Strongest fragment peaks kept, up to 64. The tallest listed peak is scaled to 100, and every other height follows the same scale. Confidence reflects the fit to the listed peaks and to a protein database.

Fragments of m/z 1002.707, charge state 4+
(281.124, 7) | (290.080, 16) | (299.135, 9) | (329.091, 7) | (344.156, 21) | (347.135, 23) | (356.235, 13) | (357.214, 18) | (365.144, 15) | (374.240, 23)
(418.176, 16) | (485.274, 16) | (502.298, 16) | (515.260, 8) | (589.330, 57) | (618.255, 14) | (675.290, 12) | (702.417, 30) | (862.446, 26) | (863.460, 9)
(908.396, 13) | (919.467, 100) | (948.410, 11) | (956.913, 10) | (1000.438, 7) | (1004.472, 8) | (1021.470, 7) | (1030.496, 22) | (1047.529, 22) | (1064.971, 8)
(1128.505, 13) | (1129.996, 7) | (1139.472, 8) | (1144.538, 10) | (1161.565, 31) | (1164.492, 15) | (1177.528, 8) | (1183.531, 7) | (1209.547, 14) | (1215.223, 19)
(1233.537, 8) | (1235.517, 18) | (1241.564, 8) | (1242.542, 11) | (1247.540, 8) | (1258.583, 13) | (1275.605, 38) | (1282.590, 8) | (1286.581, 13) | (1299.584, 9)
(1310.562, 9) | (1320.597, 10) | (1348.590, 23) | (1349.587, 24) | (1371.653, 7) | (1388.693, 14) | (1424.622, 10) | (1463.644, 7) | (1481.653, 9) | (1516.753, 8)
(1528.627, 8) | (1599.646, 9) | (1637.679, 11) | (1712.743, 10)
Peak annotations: y3 +QVK at 374.24, y4 +Q at 502.30, y5 +S at 589.33, y6 +L at 702.42, y7 +C(cam) at 862.45, y8 +G at 919.47, y9 +Q at 1047.53, y10 +N at 1161.57, y11 +N at 1275.61, y12 +L at 1388.69, y13 +Q at 1516.75, y31+++ at 1215.22, b3 +YSN at 365.14, b13 at 1528.63, b14 +A at 1599.65, b15 +I at 1712.74, b22++ at 1310.56, y3-NH3 at 357.21, y4-NH3 at 485.27, y9-NH3 at 1030.50, y9-H2O++ at 515.26, y10-NH3 at 1144.54, y11-NH3 at 1258.58, y12-NH3 at 1371.65, b3-H2O at 347.14, b19-H2O++ at 1130.00, int SNP-H2O at 281.12, int C(cam)E at 290.08, int SNP at 299.14, int SQQ at 344.16, int C(cam)EK at 418.18
Proposed sequence: YSNPSNC(cam)FGRESEAIC(cam)EKFSQQLNNQGC(cam)LSQQVK
Probability: 90%
Calculated monoisotopic mass: 4006.7996 Da; Share of listed intensity explained: 63%; Cleavages seen: 15 of 33; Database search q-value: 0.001; Order not shown by the fragments: Y1-N3, P4-E13, C16-Q21, Q32-K34

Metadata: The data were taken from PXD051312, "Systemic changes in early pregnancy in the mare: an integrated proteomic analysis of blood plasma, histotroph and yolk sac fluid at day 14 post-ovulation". In terms of species, the sample is from Equus caballus. Sample conditions: health: non-pregnant; time: day 14 post-ovulation. Proteolysis was carried out with trypsin. The fragments were produced by HCD.